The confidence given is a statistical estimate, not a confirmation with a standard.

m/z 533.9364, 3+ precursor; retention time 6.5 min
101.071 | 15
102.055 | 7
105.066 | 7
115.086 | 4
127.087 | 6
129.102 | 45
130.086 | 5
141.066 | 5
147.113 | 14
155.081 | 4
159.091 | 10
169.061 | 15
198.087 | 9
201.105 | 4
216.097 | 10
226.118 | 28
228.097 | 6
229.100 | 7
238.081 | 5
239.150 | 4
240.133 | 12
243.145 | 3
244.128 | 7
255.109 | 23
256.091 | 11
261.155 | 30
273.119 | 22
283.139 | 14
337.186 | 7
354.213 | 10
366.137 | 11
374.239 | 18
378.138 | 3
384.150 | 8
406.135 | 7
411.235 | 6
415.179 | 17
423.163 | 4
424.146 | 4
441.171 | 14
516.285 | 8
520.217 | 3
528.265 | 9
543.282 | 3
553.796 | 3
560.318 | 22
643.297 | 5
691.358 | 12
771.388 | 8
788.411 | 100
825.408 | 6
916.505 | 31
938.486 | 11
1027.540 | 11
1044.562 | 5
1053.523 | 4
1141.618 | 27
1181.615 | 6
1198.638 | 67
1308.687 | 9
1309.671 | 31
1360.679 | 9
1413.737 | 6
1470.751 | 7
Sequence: EGSQGPQKPMWLNK - confident
Formula: C70H110N20O21S
Theoretical neutral mass: 1598.7875 Da
Precursor error: -0.1 ppm
Backbone bonds with an ion: 12 of 13
Observed mass: 1598.787 Da
Residues whose order the peaks leave open: S3-Q4
Peak identities:
- 788.411: y6+
- 1198.638: y10+
- 129.102: y1-H2O+
- 916.505: y7+
- 1309.671: y11-NH3+
- 261.155: y2+
- 226.118: int PQ
- 1141.618: y9+
- 255.109: int GSQ-H2O
- 560.318: y4+
- 273.119: int GSQ
- 374.239: y3+
- 415.179: int PMW
- 101.071: Imm-Q
- 169.061: b2-H2O+
- 441.171: b5-H2O+
- 147.113: y1+
- 283.139: int QGP
- 691.358: y5+
- 256.091: b3-H2O+
- 1027.540: y8-NH3+
- 354.213: int PQK
- 159.091: Imm-W
- 216.097: int SQ
- 198.087: int SQ-H2O
- 528.265: precursor-NH3+++
- 771.388: y6-NH3+
- 384.150: b4-H2O+
- 229.100: int PM
- 1470.751: y13+
- 244.128: y2-NH3+
- 102.055: a1+
- 1181.615: y10-NH3+
- 411.235: int GPQK
- 127.087: int GP-CO
- 1413.737: y12+
- 1044.562: y8+
- 130.086: y1-NH3+
- 155.081: int GP
- 201.105: int PM-CO
- 243.145: y2-H2O+

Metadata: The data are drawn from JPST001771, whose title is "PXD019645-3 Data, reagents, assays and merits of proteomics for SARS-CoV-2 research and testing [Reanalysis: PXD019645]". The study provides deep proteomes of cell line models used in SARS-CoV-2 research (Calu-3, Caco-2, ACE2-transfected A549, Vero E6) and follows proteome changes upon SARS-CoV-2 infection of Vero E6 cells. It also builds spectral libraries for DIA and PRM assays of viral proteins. Recorded for this sample: material: cells. The proteins had been digested by trypsin. Which instrument? Orbitrap Fusion Lumos.